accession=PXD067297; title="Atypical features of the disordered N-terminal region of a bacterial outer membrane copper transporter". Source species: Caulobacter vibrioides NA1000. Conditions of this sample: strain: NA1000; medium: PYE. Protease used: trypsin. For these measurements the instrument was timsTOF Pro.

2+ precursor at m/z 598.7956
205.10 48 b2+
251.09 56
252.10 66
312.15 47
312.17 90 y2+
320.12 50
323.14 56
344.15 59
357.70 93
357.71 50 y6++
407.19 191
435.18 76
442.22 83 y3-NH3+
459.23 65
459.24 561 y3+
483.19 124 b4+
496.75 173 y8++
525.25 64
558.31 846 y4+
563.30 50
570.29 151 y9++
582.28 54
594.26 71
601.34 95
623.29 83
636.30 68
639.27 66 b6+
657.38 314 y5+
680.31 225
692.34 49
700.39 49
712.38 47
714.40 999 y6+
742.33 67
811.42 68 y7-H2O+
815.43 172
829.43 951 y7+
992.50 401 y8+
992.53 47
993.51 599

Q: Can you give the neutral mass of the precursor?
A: With 1.00728 as the proton mass, (m/z − 1.00728) × 2 = 1195.577 Da.

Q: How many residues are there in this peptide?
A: It has 10 residues.

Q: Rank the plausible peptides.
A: GFYDGVVFHR [very strong, 99%]

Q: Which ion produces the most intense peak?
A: m/z 714.40 is labelled y6+, which refers to the last 6 residues (GVVFHR), charge 1+.